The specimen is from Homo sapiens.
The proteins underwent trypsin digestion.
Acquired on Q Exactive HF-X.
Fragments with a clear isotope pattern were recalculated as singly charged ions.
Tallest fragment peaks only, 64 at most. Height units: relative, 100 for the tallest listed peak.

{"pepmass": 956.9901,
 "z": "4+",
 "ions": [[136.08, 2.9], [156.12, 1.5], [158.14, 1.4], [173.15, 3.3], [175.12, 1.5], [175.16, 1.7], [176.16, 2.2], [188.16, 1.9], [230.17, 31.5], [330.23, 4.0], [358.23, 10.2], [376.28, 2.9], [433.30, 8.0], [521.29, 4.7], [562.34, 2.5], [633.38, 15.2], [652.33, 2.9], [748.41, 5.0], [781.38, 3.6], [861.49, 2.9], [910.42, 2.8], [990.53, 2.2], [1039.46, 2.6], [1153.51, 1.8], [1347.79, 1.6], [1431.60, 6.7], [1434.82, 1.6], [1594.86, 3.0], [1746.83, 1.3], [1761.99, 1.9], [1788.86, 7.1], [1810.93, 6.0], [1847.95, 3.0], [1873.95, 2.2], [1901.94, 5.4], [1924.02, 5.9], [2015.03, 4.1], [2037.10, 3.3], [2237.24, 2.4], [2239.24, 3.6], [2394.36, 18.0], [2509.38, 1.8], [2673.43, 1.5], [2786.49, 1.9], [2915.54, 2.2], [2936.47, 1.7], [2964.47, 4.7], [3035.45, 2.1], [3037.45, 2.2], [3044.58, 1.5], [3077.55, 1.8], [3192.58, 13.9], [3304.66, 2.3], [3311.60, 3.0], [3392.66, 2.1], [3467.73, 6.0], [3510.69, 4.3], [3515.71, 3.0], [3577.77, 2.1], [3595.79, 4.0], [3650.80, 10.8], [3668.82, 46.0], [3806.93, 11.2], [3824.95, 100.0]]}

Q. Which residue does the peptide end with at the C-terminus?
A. K, that is, lysine.

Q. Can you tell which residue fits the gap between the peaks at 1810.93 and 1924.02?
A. Spacing 113.09 -> leucine or isoleucine (L/I), residue mass 113.08.

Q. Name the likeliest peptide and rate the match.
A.
1. (tmt)-QYMEEENYDK(tmt)IISEC(cam)SK(tmt)EIDAEGK(tmt)	very strong

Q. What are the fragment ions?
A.
imm(Y)	136.08
whole tag	230.17
a(1)	330.23
b(1)	358.23
y(1)	376.28
y(2)	433.30
b(2)	521.29
y(3)	562.34
y(4)	633.38
b(3)	652.33
y(5)	748.41
b(4)	781.38
y(6)	861.49
b(5)	910.42
y(7)	990.53
b(6)	1039.46
b(7)	1153.51
y(8)	1347.79
b(9)	1431.60
y(9)	1434.82
y(10)	1594.86
b(10)	1788.86
y(12)	1810.93
a(11)	1873.95
b(11)	1901.94
y(13)	1924.02
b(12)	2015.03
y(14)	2037.10
y(15)	2394.36
y(16)	2509.38
y(18)	2786.49
y(19)	2915.54
a(18)	2936.47
b(18)	2964.47
y(20)	3044.58
b(19)	3077.55
b(20)	3192.58
y(22)	3304.66
b(22)	3392.66
y(23)	3467.73
parent	3824.95

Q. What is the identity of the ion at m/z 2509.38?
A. m/z 2509.38 is due to y(16), that is, the last 16 residues (DKIISECSKEIDAEGK), charge 1+.

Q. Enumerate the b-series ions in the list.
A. b1, b2, b3, b4, b5, b6, b7, b9, b10, b11, b12, b18, b19, b20 and b22.